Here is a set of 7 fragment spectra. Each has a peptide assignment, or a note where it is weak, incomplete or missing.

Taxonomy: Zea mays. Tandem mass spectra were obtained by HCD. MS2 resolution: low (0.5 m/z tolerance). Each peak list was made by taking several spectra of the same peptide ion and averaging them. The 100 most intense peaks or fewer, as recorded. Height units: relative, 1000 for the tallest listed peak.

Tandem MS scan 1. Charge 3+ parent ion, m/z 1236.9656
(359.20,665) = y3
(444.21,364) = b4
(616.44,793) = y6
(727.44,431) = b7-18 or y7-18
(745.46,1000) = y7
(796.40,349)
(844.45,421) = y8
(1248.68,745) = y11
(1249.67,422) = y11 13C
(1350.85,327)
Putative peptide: AMIQSTLTTNPTLSLAETIVC(cam)NTFQEVESVALAR (confidence 60%)

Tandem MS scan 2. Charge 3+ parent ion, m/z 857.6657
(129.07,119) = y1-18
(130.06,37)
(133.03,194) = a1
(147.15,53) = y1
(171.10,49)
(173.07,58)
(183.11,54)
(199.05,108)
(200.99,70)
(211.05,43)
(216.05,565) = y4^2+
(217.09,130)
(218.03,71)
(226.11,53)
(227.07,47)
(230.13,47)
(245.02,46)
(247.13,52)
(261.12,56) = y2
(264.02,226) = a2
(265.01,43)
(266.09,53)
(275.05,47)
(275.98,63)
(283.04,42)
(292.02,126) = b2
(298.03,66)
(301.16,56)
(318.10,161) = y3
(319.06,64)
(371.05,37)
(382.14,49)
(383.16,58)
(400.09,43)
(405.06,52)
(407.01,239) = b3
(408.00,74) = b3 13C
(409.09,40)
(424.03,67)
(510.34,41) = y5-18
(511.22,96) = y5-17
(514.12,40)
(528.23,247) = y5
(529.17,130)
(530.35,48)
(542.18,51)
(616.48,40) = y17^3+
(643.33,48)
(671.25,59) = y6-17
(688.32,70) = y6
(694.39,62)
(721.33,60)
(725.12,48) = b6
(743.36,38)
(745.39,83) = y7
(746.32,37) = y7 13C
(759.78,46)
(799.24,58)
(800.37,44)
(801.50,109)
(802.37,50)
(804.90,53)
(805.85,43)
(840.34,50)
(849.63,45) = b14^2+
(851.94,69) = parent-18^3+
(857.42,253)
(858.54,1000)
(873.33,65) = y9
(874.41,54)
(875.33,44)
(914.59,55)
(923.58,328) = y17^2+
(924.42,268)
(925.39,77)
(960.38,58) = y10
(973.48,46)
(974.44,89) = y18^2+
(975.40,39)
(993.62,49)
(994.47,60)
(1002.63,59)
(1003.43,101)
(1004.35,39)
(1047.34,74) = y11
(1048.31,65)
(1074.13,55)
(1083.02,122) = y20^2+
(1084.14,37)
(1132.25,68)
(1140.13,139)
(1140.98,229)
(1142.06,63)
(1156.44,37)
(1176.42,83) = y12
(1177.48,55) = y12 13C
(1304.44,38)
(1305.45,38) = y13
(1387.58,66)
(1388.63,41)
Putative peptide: C(cam)MDC(cam)GTPFC(cam)HQ(deam)ESSGAGC(cam)PLGNK (confidence 99%)

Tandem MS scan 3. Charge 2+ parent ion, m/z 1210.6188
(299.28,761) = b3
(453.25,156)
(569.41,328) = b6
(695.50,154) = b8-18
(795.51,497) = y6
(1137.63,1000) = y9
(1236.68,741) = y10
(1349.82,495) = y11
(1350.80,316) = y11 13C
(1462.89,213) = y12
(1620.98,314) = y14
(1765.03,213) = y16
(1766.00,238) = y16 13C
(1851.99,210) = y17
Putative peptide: ANIAQASGSTGLLVINDNEELYK (confidence 90%)

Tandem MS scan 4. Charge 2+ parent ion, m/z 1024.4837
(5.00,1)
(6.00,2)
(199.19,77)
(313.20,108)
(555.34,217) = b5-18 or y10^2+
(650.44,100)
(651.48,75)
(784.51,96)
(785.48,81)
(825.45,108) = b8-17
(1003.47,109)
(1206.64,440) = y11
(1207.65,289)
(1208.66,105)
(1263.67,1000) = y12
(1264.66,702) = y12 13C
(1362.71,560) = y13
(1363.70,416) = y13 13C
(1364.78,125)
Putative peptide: ELENSIVGPGLDISSDC(cam)SR (confidence 60%)

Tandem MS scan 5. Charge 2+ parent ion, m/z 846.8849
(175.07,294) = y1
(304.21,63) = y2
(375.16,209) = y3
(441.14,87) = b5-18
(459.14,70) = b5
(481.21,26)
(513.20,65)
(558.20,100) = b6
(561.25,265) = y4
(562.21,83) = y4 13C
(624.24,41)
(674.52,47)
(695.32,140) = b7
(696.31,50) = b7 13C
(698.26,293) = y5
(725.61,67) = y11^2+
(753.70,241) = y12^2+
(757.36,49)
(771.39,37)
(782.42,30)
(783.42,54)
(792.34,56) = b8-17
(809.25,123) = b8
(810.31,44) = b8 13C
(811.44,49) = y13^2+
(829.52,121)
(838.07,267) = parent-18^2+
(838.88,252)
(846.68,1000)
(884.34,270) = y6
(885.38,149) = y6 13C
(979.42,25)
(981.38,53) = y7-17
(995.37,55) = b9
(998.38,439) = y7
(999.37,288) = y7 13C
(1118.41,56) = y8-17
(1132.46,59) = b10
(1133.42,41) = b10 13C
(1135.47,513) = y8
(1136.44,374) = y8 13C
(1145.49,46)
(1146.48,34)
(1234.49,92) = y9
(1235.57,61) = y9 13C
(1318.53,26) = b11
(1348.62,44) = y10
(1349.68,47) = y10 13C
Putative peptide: ADGTNVHNWHWAER (confidence 99%)

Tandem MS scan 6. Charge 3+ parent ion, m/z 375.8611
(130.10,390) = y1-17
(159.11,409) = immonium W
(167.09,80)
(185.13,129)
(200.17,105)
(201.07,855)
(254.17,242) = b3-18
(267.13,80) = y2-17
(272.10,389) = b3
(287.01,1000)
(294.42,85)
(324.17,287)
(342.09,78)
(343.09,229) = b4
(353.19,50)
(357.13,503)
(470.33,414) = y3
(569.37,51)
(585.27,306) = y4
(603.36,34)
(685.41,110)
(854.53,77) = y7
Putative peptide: AAEAVVDWHK (confidence 90%)

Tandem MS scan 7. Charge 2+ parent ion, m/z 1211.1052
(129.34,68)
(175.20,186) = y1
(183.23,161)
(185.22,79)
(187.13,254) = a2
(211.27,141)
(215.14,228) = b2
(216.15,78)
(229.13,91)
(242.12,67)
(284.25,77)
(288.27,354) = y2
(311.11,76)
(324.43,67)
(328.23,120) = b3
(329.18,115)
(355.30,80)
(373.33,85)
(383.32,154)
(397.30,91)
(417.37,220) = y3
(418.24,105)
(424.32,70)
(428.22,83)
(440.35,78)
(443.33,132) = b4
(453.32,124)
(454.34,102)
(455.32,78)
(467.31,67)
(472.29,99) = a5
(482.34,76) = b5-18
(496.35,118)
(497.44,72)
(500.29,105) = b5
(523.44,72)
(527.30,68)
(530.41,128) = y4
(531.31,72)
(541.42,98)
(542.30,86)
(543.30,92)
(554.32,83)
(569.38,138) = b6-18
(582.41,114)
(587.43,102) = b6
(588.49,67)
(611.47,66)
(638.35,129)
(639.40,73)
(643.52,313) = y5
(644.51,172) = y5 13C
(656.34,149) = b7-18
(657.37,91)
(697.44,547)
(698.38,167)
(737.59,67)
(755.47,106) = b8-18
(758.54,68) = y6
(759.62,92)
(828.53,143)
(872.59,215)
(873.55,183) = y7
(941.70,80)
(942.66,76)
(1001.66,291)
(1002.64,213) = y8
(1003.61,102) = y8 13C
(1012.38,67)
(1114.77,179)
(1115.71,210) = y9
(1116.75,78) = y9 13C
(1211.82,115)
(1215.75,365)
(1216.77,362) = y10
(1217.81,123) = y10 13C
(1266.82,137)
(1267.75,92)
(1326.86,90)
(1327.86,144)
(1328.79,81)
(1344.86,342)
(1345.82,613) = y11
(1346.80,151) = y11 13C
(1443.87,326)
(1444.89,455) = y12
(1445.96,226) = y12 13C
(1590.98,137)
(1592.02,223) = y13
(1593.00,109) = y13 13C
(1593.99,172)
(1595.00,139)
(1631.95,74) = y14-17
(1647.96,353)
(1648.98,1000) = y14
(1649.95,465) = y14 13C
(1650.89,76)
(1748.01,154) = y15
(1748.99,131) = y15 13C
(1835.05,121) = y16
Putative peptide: DVLDGSSVGFVETLEN(deam)DLLELR (confidence 99%)